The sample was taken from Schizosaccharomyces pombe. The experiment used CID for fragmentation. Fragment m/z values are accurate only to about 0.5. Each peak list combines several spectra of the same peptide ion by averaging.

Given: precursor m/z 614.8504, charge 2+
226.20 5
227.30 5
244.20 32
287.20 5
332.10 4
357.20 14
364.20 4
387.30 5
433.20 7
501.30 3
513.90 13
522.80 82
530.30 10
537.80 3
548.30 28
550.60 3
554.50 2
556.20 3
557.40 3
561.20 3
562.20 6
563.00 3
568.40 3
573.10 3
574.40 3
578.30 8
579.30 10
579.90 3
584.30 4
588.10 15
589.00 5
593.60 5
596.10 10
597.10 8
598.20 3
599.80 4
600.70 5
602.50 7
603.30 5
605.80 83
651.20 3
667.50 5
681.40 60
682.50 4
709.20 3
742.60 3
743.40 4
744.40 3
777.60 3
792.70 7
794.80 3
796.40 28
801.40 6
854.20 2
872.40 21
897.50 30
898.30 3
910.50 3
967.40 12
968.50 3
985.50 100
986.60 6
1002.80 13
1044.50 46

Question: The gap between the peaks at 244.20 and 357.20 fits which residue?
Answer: It works out to 113.00, which fits leucine or isoleucine (L/I) (residue mass 113.08).

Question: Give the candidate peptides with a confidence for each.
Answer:
1) AIFTDPNLIPK (prob. 99%)

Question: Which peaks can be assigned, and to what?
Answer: b9 = 985.50, prec-H2O++ = 605.80, y9++ = 522.80, y6 = 681.40, y9 = 1044.50, y2 = 244.20, y8 = 897.50, b5 = 548.30, y7 = 796.40, b8 = 872.40, y3 = 357.20, y9-H2O++ = 513.90, b9-H2O = 967.40, y10++ = 579.30, b5-H2O = 530.30, b4 = 433.20, b9 M+1 = 986.60, y2-H2O = 226.20, y6 M+1 = 682.50, b3 = 332.10, y5 = 584.30